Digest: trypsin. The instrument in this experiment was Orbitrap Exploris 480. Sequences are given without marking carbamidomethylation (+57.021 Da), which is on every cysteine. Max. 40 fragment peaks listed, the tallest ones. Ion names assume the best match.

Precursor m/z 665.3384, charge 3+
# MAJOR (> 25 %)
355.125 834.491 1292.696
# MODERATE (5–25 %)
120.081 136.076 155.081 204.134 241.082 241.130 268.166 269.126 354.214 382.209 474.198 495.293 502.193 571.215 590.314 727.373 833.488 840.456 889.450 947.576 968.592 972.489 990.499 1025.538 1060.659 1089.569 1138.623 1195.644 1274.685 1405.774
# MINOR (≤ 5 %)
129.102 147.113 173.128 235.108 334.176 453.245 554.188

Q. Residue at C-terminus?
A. K (lysine).

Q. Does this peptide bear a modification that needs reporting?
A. Yes. To report: cyclisation to pyroglutamate on the N-terminus.

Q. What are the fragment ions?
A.
m/z 120.081: F immonium
m/z 129.102: y1-H2O
m/z 147.113: y1
m/z 155.081: int(PG)
m/z 204.134: y2
m/z 235.108: int(FS)
m/z 241.082: b2
m/z 268.166: int(LPG)
m/z 355.125: b3
m/z 453.245: int(PGLGQ)
m/z 474.198: a4
m/z 502.193: b4
m/z 571.215: b5-H2O
m/z 590.314: y6
m/z 727.373: y7
m/z 840.456: y8
m/z 1025.538: y10
m/z 1138.623: y11
m/z 1195.644: y12
m/z 1274.685: y13-H2O
m/z 1292.696: y13
m/z 1405.774: y14

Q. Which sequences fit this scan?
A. (-17.03)-QENFSLPGLGQIHADTVGK (99%)